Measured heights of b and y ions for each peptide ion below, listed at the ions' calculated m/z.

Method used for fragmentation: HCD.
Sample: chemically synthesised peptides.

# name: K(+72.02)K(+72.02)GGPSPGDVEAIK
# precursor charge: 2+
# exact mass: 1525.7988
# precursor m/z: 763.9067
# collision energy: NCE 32
#mass,abundance,assignment
147.113,0.35,y1
260.197,0.17,y2
331.234,0.12,y3
401.239,0.69,b2
427.224,0.01,b8^2+
458.261,0.26,b3
460.277,0.13,y4
484.738,0.01,b9^2+
515.282,0.21,b4
535.280,0.05,y11^2+
559.345,0.12,y5
598.793,0.03,b11^2+
612.335,0.01,b5
674.372,0.06,y6
699.367,0.09,b6
731.393,0.01,y7
828.446,0.45,y8
853.441,0.02,b8
915.478,0.05,y9
968.468,0.06,b9
1012.531,0.33,y10
1067.537,0.02,b10
1069.552,0.26,y11
1126.574,1.00,y12
1196.579,0.02,b11
1267.616,0.01,b12
1326.690,0.05,y13
1380.701,0.04,b13

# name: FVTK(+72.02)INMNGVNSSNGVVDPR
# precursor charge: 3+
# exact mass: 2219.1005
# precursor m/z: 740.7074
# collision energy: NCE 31
#mass,abundance,assignment
175.119,0.08,y1
247.144,0.10,b2
272.172,1.00,y2
348.192,0.04,b3
387.199,0.03,y3
465.736,0.01,y9^2+
486.267,0.06,y4
510.763,0.01,b8^2+
539.273,0.03,b9^2+
548.308,0.05,b4
572.291,0.01,y11^2+
585.336,0.03,y5
588.808,0.01,b10^2+
600.802,0.01,y12^2+
642.357,0.08,y6
661.392,0.04,b5
723.344,0.02,y14^2+
732.861,0.01,b13^2+
756.400,0.08,y7
775.435,0.02,b6
818.393,0.01,b15^2+
843.432,0.04,y8
867.928,0.01,b16^2+
906.475,0.02,b7
930.464,0.07,y9
974.975,0.01,b18^2+
987.489,0.01,y18^2+
1020.518,0.01,b8
1023.502,0.01,b19^2+
1044.507,0.13,y10
1077.540,0.07,b9
1143.575,0.01,y11
1176.608,0.01,b10
1200.597,0.01,y12
1314.640,0.01,y13
1578.758,0.01,b14

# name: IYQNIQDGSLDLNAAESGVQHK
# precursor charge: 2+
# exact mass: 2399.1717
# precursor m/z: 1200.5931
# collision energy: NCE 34
#mass,abundance,assignment
147.113,0.09,y1
277.155,0.63,b2
284.172,0.81,y2
405.213,0.74,b3
412.230,0.36,y3
511.299,0.16,y4
519.256,1.00,b4
568.320,0.54,y5
632.340,0.42,b5
655.352,0.94,y6
784.395,0.46,y7
855.432,0.57,y8
926.469,0.59,y9
1040.512,0.64,y10
1153.596,0.68,y11
1268.623,0.60,y12
1381.707,0.27,y13
1468.739,0.15,y14
1525.760,0.69,y15
1640.787,0.41,y16
1768.846,0.18,y17

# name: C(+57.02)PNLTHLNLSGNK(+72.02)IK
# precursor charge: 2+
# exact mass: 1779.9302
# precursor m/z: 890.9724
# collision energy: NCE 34
#mass,abundance,assignment
147.113,0.55,y1
260.197,0.45,y2
460.313,0.31,y3
574.356,0.10,y4
598.343,0.25,y10^2+
631.377,0.36,y5
648.867,0.07,y11^2+
718.409,0.56,y6
810.957,0.16,y14^2+
831.493,0.37,y7
945.536,1.00,y8
1058.620,0.71,y9
1195.679,0.93,y10
1296.727,0.94,y11
1409.811,0.20,y12
1523.854,0.12,y13